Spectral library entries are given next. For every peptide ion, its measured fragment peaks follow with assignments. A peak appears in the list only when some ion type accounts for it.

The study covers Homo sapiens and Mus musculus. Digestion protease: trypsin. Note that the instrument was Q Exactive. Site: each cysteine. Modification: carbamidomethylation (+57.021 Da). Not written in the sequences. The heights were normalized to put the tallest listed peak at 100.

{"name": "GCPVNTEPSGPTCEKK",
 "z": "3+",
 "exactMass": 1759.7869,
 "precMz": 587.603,
 "data": [[129.102,49,"y1-H2O"],[130.086,7,"y1-NH3"],[147.113,9,"y1"],[190.064,20,"a2"],[218.059,39,"b2"],[311.171,30,"int(PVN)"],[381.692,8,"y6++"],[410.207,8,"y7++"],[412.220,16,"int(PVNT)"],[502.247,22,"y9++"],[515.253,17,"y14+++"],[541.262,25,"int(PVNTE)"],[564.285,8,"y4"],[665.811,14,"y12-NH3++"],[674.321,22,"y12++"],[763.377,16,"y14-H2O++"],[772.375,53,"y14++"],[819.412,11,"y7"],[906.429,10,"y8"],[985.474,9,"y9-H2O"],[1003.488,100,"y9"],[1132.529,14,"y10"],[1347.616,16,"y12"]]}
How sure: 99%

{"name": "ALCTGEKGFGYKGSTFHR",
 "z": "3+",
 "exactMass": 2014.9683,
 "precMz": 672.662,
 "data": [[157.133,89,"a2"],[175.118,32,"y1"],[185.127,31,"b2"],[345.158,17,"b3"],[416.724,14,"y7++"],[560.290,8,"y4"],[611.288,32,"y16+++"],[611.621,40,"y16+++ iso1"],[628.815,11,"y11++"],[647.325,9,"y5"],[648.982,10,"y17+++"],[649.320,13,"y17+++ iso1"],[666.983,8,"precursor-NH3+++"],[692.859,23,"y12++"],[704.343,74,"y6"],[785.894,51,"y14++"],[827.911,10,"y15-NH3++"],[832.453,13,"y7"],[836.415,70,"y15++"],[907.423,11,"y16-H2O++"],[907.922,22,"y16-NH3++"],[916.431,100,"y16++"],[1052.533,21,"y9"],[1199.585,8,"y10"],[1256.620,18,"y11"]]}
How sure: 99%

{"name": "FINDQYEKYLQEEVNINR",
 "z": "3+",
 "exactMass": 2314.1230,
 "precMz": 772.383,
 "data": [[175.119,13,"y1"],[230.077,8,"int(ND)"],[233.164,100,"a2"],[244.093,6,"int(DQ)"],[261.160,22,"b2"],[289.161,14,"y2"],[358.135,21,"int(NDQ)"],[490.232,6,"b4"],[492.249,6,"y8-H2O++"],[499.263,6,"y4-NH3"],[516.288,32,"y4"],[601.267,6,"b5-NH3"],[615.357,17,"y5"],[703.372,7,"y11++"],[703.873,10,"y11++ iso1"],[744.399,28,"y6"],[767.893,11,"y12++"],[855.434,7,"y7-H2O"],[873.437,33,"y7"],[904.952,12,"y14-NH3++"],[913.463,7,"y14++"],[970.978,7,"y15++"],[984.476,9,"y8-NH3"],[1001.500,34,"y8"],[1019.472,13,"y16-NH3++"],[1027.986,44,"y16++"],[1114.581,22,"y9"],[1201.541,12,"b9"],[1277.646,24,"y10"],[1405.745,8,"y11"]]}
How sure: 99%

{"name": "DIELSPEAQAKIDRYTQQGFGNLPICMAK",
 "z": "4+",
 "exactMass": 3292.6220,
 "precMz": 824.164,
 "data": [[229.118,100,"b2"],[298.139,12,"int(PEA)"],[349.189,11,"y3"],[358.160,69,"b3"],[360.181,9,"y6++"],[371.174,8,"int(PIC)"],[471.243,18,"b4"],[509.218,21,"y4"],[719.356,83,"y6"],[815.414,12,"y7-NH3"],[819.905,9,"precursor-NH3++++"],[832.436,10,"y7"],[837.421,16,"y22+++"],[912.795,83,"y24+++"],[941.805,58,"y25+++"],[965.461,13,"b9-H2O"],[979.502,29,"y26+++"],[999.989,12,"y17++"],[1000.484,16,"y17++ iso1"],[1003.510,26,"y9"],[1022.511,46,"y27+++"],[1047.520,8,"y18-H2O++"],[1056.529,18,"y18++"],[1120.569,19,"y19++"],[1150.592,11,"y10"],[1156.090,18,"y20++"],[1156.582,32,"y20++ iso1"],[1174.577,16,"b21++"],[1207.594,11,"y11"],[1220.118,10,"y21++"],[1255.623,15,"y22++"],[1368.677,17,"y24++"]]}
How sure: 99%